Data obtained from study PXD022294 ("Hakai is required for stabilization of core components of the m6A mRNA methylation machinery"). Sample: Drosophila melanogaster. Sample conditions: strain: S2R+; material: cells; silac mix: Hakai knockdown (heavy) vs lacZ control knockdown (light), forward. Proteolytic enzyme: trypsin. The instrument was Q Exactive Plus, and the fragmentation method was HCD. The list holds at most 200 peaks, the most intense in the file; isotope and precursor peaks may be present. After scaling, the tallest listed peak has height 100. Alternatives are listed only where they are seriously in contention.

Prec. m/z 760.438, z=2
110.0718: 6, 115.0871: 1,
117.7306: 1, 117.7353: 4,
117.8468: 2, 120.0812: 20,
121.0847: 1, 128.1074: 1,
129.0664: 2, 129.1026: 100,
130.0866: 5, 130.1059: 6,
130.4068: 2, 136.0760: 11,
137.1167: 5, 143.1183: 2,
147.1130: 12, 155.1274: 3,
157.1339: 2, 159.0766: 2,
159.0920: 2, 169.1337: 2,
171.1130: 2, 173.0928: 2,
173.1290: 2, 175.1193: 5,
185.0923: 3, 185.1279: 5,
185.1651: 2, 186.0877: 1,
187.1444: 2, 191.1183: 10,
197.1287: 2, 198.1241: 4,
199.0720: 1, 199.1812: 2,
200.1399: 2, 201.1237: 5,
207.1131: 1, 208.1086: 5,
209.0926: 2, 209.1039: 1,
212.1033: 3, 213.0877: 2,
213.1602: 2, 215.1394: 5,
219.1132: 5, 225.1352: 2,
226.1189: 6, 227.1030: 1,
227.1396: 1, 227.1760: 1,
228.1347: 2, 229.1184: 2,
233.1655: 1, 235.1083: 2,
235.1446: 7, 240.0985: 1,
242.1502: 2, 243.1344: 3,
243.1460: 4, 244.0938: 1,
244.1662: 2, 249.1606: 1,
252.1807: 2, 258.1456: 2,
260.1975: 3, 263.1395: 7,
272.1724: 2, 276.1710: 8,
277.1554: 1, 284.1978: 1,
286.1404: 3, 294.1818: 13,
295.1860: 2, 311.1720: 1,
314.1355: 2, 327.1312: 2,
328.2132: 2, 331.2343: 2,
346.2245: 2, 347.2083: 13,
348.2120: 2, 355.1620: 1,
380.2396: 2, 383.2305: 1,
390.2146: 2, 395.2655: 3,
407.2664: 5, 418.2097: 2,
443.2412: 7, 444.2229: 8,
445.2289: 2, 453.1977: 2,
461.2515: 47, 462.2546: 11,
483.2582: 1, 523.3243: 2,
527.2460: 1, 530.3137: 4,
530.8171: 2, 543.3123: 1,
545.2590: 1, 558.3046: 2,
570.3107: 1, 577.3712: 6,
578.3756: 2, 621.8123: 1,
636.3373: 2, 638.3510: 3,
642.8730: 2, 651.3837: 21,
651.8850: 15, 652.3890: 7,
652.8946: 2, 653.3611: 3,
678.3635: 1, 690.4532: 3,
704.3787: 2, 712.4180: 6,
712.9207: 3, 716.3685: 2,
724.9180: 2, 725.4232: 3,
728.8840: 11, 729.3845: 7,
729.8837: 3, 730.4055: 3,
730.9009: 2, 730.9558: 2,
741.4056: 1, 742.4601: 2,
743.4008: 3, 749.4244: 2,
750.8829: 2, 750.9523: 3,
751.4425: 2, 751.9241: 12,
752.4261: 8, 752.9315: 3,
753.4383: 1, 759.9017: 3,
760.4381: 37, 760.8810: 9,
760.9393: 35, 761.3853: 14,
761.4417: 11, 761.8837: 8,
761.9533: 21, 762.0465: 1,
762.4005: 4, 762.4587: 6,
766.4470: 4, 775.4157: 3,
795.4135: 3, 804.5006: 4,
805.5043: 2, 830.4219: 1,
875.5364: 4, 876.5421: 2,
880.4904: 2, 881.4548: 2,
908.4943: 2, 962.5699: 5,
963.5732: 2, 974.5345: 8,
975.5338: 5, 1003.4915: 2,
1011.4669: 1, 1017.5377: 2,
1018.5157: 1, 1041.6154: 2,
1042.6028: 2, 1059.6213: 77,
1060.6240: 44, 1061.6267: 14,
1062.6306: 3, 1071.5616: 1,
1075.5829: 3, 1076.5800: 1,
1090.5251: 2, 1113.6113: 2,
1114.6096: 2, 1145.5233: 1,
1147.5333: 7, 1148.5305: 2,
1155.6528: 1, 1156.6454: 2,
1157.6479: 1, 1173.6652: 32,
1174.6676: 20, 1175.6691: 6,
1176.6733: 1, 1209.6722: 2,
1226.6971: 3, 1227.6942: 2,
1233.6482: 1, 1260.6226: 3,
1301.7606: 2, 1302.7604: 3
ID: AFKNPSANLGLIFK, almost certain, 99%
Formula: C72H114N18O18
Calculated mass: 1518.8558 Da
Bonds covered: 12 of 13
Observed mass: 1518.861 Da
Stretches of unproven order: G10-L11
Assigned peaks:
147.1130 y1
294.1818 y2
407.2664 y3
577.3712 y5
690.4532 y6
804.5006 y7
875.5364 y8
962.5699 y9
1059.6213 y10
530.3137 y10²⁺
1173.6652 y11
1301.7606 y12
651.3837 y12²⁺
724.9180 y13²⁺
219.1132 b2
347.2083 b3
461.2515 b4
558.3046 b5
716.3685 b7
830.4219 b8
1113.6113 b11
1226.6971 b12
129.1026 y1-H2O
130.0866 y1-NH3
276.1710 y2-H2O
277.1554 y2-NH3
1041.6154 y10-H2O
1042.6028 y10-NH3
1155.6528 y11-H2O
1156.6454 y11-NH3
642.8730 y12-NH3²⁺
443.2412 b4-H2O
444.2229 b4-NH3
1209.6722 b12-NH3
191.1183 a2
751.9241 precursor-NH3²⁺
760.4381 precursor²⁺
143.1183 internal LG-CO
159.0766 internal SA
171.1130 internal LG
185.0923 internal PS
186.0877 internal AN
199.1812 internal LI-CO
200.1399 internal NL-CO
212.1033 internal NP
227.1760 internal LI
228.1347 internal NL
243.1460 internal KN
284.1978 internal LGL
390.2146 internal FKN
483.2582 internal PSANL
120.0812 F immonium
121.0847 F immonium 13C
130.1059 y1-H2O 13C
295.1860 y2 13C
348.2120 b3 13C
445.2289 b4-NH3 13C
462.2546 b4 13C
530.8171 y10²⁺ 13C
578.3756 y5 13C
651.8850 y12²⁺ 13C
652.3890 y12²⁺ 13C2
652.8946 y12²⁺ 13C3
725.4232 y13²⁺ 13C
752.4261 precursor-NH3²⁺ 13C
752.9315 precursor-NH3²⁺ 13C2
753.4383 precursor-NH3²⁺ 13C3
760.9393 precursor²⁺ 13C
761.4417 precursor²⁺ 13C2
805.5043 y7 13C
876.5421 y8 13C
963.5732 y9 13C
1060.6240 y10 13C
1061.6267 y10 13C2
1062.6306 y10 13C3
1114.6096 b11 13C
1157.6479 y11-NH3 13C
1174.6676 y11 13C
1175.6691 y11 13C2
1176.6733 y11 13C3
1227.6942 b12 13C
1302.7604 y12 13C